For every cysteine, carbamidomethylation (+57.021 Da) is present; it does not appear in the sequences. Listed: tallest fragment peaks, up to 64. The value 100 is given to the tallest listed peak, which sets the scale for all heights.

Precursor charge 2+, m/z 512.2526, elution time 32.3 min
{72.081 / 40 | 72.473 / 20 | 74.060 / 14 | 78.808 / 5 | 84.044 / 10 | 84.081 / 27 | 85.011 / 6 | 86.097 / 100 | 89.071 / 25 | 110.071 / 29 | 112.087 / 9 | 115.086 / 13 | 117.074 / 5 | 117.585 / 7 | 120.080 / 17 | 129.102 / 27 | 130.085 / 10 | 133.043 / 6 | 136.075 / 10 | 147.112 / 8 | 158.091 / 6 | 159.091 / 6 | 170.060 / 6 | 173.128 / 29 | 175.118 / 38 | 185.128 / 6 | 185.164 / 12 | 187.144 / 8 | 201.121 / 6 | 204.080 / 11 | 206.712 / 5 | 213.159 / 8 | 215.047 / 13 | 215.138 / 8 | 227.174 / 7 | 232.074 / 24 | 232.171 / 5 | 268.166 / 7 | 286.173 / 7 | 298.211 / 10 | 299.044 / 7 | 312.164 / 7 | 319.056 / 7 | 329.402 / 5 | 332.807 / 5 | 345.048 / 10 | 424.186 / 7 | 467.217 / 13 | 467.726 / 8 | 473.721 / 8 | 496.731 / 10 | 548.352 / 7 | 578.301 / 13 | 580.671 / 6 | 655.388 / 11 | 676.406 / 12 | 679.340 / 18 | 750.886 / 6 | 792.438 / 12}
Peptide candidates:
1. ACLTFAANR (prob. 98%)
Formula: C43H70N14O13S
Precursor mass error: -6.0 ppm
Intensity explained: 33%
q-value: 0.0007
Order taken from the database: A1-C2, L3-T4, F5-N8
What each peak is: 86.097: L/I immonium, 175.118: y1, 232.074: b2, 120.080: F immonium, 74.060: T immonium, 578.301: y5, 792.438: y7, 204.080: a2, 112.087: R-17 immonium, 467.726: y8-18^2, 158.091: y1-17, 133.043: C(cam) immonium

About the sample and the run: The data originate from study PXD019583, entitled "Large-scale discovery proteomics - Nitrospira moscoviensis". Species: Nitrospira moscoviensis. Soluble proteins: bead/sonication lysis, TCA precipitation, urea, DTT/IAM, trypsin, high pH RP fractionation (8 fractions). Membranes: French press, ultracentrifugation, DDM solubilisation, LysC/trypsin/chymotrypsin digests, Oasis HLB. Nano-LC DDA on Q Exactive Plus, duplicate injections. Sample details: run type: fraction series; strain: M-1; genome: NZ_CP011801.1; material: cells; medium: NOB mineral salts medium with nitrite; setting: membrane bioreactor, steady state; extract: soluble protein fraction, high pH reversed-phase fractionated; fraction: high pH fraction 4. The proteins had been digested by trypsin.